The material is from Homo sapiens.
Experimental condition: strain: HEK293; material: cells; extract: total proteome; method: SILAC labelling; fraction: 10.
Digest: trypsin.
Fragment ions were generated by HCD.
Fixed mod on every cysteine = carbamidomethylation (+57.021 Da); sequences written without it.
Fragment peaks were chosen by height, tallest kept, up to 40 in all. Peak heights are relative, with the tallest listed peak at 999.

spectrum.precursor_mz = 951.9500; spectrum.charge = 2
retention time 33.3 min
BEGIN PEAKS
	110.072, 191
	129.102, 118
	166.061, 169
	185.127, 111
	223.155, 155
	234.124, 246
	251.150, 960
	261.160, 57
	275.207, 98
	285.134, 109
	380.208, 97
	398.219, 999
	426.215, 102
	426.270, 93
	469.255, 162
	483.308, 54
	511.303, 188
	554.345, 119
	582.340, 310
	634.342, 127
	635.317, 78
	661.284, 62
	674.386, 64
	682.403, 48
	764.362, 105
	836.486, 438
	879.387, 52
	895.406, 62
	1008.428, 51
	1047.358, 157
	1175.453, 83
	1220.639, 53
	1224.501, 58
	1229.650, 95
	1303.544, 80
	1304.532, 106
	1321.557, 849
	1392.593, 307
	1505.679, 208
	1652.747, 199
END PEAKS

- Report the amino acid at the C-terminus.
  Residue: lysine (K).

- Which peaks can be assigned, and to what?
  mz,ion
275.207,y2 +KK
635.317,y5 +MND
764.362,y6 +E
879.387,y7 +D
1008.428,y8 +E
1224.501,y10 +SE
1321.557,y11 +P
661.284,y11^2
1392.593,y12 +A
1505.679,y13 +L
1652.747,y14 +F
895.406,y15^2 +H
251.150,b2 +LH
398.219,b3 +F
511.303,b4 +L
582.340,b5 +A
129.102,y1-18
1303.544,y11-18
1304.532,y11-17
380.208,b3-18
223.155,a2
483.308,a4
554.345,a5
185.127,LA internal
261.160,FL internal
285.134,HF internal
469.255,HFLA internal
110.072,immonium H

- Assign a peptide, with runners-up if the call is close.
  1. LHFLAPSEEDEMNDKK (very high, 99%)

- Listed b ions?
  b2, b3, b4 and b5.

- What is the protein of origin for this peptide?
  Prolyl 3-hydroxylase OGFOD1 (OGFOD1, Q8N543), residues 365 to 380.

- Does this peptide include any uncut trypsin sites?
  missed=1; after K15.